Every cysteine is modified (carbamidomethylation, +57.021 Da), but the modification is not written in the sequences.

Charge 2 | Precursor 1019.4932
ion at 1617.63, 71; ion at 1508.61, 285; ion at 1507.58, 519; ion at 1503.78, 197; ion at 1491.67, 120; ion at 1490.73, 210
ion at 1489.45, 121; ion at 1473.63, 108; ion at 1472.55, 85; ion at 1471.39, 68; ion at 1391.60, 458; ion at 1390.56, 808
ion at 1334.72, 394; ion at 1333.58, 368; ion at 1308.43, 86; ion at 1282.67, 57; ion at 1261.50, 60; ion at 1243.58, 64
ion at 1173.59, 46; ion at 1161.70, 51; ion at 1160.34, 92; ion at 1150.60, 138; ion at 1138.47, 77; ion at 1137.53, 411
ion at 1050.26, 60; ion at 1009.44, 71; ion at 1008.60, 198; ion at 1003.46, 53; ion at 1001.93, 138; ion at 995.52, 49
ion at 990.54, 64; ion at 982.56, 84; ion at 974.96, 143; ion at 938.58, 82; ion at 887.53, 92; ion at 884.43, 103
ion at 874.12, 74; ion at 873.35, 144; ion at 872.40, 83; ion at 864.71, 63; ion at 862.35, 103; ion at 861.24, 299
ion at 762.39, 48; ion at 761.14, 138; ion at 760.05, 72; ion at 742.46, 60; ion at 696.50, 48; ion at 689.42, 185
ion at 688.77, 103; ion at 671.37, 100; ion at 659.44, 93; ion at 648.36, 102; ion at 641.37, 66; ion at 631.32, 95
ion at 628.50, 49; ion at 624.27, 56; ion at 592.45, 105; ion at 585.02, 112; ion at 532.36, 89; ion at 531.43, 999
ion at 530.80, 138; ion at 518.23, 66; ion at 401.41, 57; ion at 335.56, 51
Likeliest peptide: YEQNLGPVEFTTQPVCR
ID confidence: almost certain
Competing matches: nothing close
Formula: C89H136N24O29S | Backbone bonds with an ion: 9 of 16 | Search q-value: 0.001 | Taxon: Trypanosoma brucei | Neutral mass: 2036.972 Da
Assigned peaks: 531.43 (y4), 659.44 (y5), 861.24 (y7), 1008.60 (y8), 1137.53 (y9), 1333.58 (y11), 1390.56 (y12), 1503.78 (y13), 1617.63 (y14), 648.36 (b5), 1507.58 (b13), 641.37 (y5-18), 742.46 (y6-18), 990.54 (y8-18), 518.23 (b4-17), 631.32 (b5-17), 884.43 (b8-17), 1160.34 (b10-17), 1261.50 (b11-17), 1490.73 (b13-17), 873.35 (y15(2+) or a8), 532.36 (y4 M+1), 862.35 (y7 M+1), 1009.44 (y8 M+1), 1138.47 (y9 M+1), 1391.60 (y12 M+1), 1491.67 (b13-17 M+1), 1508.61 (b13 M+1)

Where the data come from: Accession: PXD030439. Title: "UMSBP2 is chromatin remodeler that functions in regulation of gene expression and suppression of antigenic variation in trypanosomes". The sample is from Trypanosoma brucei. Sample details: material: cell lysate; treatment: affinity pull-down with TbUMSBP2 bait; extract: high-salt eluate, SDS-PAGE gel band, tryptic digest. The protease used was trypsin. Note that the data were acquired on LTQ Orbitrap with CID fragmentation. Fragments were measured at unit resolution, so match them within 0.5 m/z.